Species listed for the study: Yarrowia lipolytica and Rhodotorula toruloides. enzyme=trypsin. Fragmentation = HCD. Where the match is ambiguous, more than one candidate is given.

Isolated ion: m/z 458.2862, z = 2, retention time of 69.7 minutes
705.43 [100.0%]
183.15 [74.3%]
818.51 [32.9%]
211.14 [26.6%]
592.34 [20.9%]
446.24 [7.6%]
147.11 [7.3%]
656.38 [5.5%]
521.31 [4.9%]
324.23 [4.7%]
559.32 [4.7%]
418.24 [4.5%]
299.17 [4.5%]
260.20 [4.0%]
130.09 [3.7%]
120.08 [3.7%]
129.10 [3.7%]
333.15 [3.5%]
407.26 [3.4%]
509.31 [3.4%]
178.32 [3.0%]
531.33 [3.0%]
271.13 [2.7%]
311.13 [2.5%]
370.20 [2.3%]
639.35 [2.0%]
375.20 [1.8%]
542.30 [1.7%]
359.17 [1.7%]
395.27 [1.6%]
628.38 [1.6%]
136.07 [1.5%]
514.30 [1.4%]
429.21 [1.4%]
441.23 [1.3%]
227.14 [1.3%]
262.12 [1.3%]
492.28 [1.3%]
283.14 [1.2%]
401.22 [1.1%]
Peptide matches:
- PILANFLK: very high
Modifications: none
Monoisotopic mass: 914.5589 Da
Precursor mass error: -1.2 ppm
Explained intensity: 90%
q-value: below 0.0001
Neutral mass: 914.558 Da
Fragment ions: 705.43 y6; 183.15 a2; 818.51 y7; 211.14 b2; 592.34 y5; 446.24 internal LANF; 147.11 y1; 656.38 b6; 521.31 y4; 324.23 b3; 299.17 internal LAN; 260.20 y2; 130.09 y1-NH3; 120.08 imm. F; 129.10 y1-H2O; 333.15 internal ANF; 407.26 y3; 509.31 b5; 639.35 b6-NH3; 375.20 internal NFL; 395.27 b4; 628.38 a6; 262.12 internal NF; 492.28 b5-NH3